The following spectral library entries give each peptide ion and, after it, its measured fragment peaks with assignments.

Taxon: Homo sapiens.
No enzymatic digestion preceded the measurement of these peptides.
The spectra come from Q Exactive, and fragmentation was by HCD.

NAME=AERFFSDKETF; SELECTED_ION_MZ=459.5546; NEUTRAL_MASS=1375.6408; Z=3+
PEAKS
- 102.055, 16 (Imm-E)
- 104.071, 9
- 110.072, 13
- 118.086, 100
- 120.081, 94 (Imm-F)
- 122.081, 15
- 123.117, 18
- 129.090, 10
- 129.102, 37
- 131.070, 10
- 132.102, 73
- 133.086, 16
- 136.076, 51
- 143.094, 8
- 143.118, 11
- 147.102, 42
- 155.081, 9
- 166.086, 41 (y1)
- 173.092, 43 (a2)
- 189.123, 48
- 201.087, 23 (b2)
- 202.106, 10
- 215.139, 14
- 216.123, 21
- 219.135, 10
- 227.103, 12
- 233.150, 23
- 238.634, 8
- 243.133, 11
- 260.112, 24
- 312.169, 63
- 316.187, 19
- 357.181, 9
- 368.157, 18
- 391.693, 10
- 408.728, 12
- 415.214, 9
- 441.106, 20
- 442.279, 10
- 452.906, 12
- 476.262, 28 (a4)
- 481.258, 8
- 490.260, 37
- 504.259, 11 (b4)
- 515.225, 22
- 557.792, 47
- 561.249, 8
- 571.791, 33
- 600.309, 31
- 608.316, 46
- 613.308, 21
- 622.317, 27
- 628.309, 23
- 639.296, 9 (y5)
- 651.323, 11 (b5)
- 653.309, 11 (y10++)
- 669.295, 10
- 711.344, 38
- 716.444, 14
- 726.329, 12 (y6)
- 729.355, 23
- 782.382, 35
- 800.391, 22
- 853.380, 10 (b7)
Match confidence: 0.99